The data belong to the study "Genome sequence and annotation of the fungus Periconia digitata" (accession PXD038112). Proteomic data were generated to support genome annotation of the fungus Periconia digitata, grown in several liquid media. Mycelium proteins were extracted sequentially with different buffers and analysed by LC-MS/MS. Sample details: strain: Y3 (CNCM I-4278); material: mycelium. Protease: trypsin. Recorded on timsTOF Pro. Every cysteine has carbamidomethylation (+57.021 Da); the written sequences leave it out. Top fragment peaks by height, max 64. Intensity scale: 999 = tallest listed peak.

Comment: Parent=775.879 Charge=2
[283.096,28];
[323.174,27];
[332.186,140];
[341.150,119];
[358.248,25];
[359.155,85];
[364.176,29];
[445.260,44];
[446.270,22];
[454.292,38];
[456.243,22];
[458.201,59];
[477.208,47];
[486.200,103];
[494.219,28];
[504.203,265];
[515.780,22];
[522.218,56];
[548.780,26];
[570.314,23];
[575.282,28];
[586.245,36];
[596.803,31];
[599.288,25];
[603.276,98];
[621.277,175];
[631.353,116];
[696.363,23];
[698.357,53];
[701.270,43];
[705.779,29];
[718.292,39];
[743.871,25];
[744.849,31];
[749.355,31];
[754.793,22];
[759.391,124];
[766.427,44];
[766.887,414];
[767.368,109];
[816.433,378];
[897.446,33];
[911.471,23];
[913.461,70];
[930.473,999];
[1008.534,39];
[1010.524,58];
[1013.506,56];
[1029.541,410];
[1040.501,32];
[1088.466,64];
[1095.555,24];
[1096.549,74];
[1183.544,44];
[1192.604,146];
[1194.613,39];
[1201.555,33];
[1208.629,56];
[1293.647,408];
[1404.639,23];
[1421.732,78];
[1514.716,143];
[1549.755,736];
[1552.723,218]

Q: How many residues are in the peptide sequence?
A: Peptide length = 13 residues.

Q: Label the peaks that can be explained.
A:
- y3, 332.186
- y5, 631.353
- y7, 816.433
- y8, 930.473
- y9, 1029.541
- y10, 1192.604
- y10 2+, 596.803
- y11, 1293.647
- y12, 1421.732
- b3, 359.155
- b4, 522.218
- b5, 621.277
- b12, 1404.639
- y8-NH3, 913.461
- b3-H2O, 341.150
- b4-H2O, 504.203
- b5-H2O, 603.276
- b6-NH3, 718.292
- b9-H2O, 1088.466
- b10-H2O, 1201.555
- a4, 494.219
- parent-H2O 2+, 766.887
- parent-NH3 2+, 767.368

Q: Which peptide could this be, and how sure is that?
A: {"EQTYVNGQWINAK": 0.99}

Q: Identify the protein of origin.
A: Succinate-semialdehyde dehydrogenase (PDIGIT_LOCUS9045, A0A9W4UJR0), residues 16 to 28.

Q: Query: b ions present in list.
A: b3, b4, b5 and b12.

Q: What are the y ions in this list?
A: y3, y5, y7, y8, y9, y10, y11 and y12.

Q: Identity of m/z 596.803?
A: The peak at m/z 596.803 is y10 2+: the last 10 residues (YVNGQWINAK), charge 2+.